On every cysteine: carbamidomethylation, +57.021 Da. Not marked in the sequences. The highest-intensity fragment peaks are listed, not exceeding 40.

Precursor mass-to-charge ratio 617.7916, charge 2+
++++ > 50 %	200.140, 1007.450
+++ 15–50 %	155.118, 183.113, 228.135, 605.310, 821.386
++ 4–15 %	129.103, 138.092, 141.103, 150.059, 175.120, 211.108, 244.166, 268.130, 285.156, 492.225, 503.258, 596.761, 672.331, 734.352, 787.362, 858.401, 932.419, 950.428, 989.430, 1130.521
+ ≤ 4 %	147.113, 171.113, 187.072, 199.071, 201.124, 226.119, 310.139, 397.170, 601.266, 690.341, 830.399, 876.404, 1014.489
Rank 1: NLGESEIRDAM
Match probability: 99%
Lower-ranked matches: n/a
PTMs: none
Chemical formula: C49H83N15O20S
Calculated monoisotopic mass: 1233.5660 Da
Mass error: +2.2 ppm
Matched intensity: 75%
Taxon: Homo sapiens
Precursor neutral mass: 1233.569 Da
Order taken from the database: N1-L2, R8-D9
Annotation: y1 150.06, y4 492.23, y5 605.31, y6 734.35, y7 821.39, y8 950.43, y9 1007.45, b2 228.14, b3 285.16, b9 1014.49, y8-H2O 932.42, y9-H2O 989.43, b2-NH3 211.11, b3-NH3 268.13, b4-NH3 397.17, a2 200.14, internal LG 171.11, internal GE 187.07

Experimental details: Organism: Homo sapiens. Fragmentation was carried out by HCD.